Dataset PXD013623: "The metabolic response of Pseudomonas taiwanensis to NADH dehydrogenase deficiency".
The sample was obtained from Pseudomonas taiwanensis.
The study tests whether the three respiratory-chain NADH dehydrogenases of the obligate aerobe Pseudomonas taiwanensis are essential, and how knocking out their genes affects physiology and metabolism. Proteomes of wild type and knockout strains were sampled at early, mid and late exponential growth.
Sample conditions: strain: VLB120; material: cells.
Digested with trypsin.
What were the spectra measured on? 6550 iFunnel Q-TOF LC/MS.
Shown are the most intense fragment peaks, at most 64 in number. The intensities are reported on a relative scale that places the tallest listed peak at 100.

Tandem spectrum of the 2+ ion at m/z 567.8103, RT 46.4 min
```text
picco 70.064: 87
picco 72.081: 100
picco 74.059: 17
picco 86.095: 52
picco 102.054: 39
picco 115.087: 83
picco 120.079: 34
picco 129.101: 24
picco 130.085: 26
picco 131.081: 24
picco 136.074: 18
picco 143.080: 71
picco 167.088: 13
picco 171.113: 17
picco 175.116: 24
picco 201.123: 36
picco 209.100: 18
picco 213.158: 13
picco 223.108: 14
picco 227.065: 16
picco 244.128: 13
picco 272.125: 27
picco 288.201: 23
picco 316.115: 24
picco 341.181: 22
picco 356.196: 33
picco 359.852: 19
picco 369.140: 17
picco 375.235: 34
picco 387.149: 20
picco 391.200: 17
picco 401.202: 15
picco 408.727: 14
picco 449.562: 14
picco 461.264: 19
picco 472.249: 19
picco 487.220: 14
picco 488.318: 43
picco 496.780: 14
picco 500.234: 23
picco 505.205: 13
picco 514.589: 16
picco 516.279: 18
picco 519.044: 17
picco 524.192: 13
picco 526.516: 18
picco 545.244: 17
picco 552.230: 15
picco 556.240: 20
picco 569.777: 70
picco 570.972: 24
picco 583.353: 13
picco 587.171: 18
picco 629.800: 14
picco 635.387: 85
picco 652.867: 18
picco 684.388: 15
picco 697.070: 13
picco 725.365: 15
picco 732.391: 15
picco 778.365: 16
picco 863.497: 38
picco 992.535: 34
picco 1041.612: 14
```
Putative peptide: AAEDLFLSIR
Confidence: 0.99
PTMs: none
Elemental formula: C51H83N13O16
Precursor mass error: -1.8 ppm
Bond coverage: 8 of 9
Protein's organism: Pseudomonas taiwanensis
Neutral mass: 1133.606 Da
Order taken from the database: none
Labelled peaks:
ion	m/z
Imm-L/I	86.095
Imm-E	102.054
a2	115.087
Imm-F	120.079
b2	143.080
y1	175.116
a3	244.128
b3	272.125
y2	288.201
int. AED	316.115
b4-H2O	369.140
y3	375.235
b4	387.149
y4	488.318
y8++	496.780
b5	500.234
y5	635.387
y7	863.497
y8	992.535